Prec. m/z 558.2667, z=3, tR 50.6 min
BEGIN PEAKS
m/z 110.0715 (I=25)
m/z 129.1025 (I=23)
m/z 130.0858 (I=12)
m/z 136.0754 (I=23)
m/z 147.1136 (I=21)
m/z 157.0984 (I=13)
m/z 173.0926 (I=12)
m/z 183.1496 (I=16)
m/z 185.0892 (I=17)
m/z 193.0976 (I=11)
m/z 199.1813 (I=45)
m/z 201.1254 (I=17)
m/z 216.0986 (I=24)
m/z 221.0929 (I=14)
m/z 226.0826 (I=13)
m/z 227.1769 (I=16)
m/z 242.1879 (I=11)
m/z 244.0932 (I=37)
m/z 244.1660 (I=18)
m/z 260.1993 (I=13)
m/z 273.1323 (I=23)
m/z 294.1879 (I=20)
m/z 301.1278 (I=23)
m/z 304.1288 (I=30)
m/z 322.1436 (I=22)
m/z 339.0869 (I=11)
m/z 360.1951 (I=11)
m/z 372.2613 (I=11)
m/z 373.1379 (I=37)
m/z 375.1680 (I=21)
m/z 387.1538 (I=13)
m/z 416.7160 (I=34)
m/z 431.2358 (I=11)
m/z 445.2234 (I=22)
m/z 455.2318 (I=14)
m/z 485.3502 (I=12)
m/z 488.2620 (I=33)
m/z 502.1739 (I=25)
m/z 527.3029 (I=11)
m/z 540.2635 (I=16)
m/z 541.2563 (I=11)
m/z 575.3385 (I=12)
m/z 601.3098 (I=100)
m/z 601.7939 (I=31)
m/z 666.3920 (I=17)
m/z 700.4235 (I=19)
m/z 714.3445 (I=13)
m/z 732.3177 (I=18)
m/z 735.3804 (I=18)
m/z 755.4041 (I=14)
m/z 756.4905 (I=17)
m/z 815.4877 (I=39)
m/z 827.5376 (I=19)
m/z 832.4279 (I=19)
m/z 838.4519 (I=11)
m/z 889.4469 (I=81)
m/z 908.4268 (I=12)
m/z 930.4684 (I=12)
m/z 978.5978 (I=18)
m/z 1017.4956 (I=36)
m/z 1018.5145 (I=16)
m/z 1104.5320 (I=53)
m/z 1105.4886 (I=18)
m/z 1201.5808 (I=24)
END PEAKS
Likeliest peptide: NEEVPSSDDVLGHFK (confidence 99%)
Mods: none
Precursor mass error: +2.5 ppm
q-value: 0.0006
Observed mass: 1671.778 Da
Stretches of unproven order: N1-E2, V10-L11, H13-F14
Explained peaks:
m/z 110.0715: imm H
m/z 129.1025: y1-H2O
m/z 130.0858: y1-NH3
m/z 147.1136: y1
m/z 216.0986: a2
m/z 226.0826: b2-H2O
m/z 244.0932: b2
m/z 373.1379: b3
m/z 387.1538: PSSD internal
m/z 431.2358: y3
m/z 488.2620: y4
m/z 700.4235: y6
m/z 930.4684: y8
m/z 1017.4956: y9
m/z 1104.5320: y10
m/z 1201.5808: y11

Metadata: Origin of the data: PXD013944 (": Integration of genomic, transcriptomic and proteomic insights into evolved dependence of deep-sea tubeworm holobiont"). The sample: organism: Paraescarpia echinospica with endosymbiont; material: trophosome; setting: deep-sea cold seep. Digestion of the proteins employed trypsin. What were the spectra measured on? LTQ Orbitrap.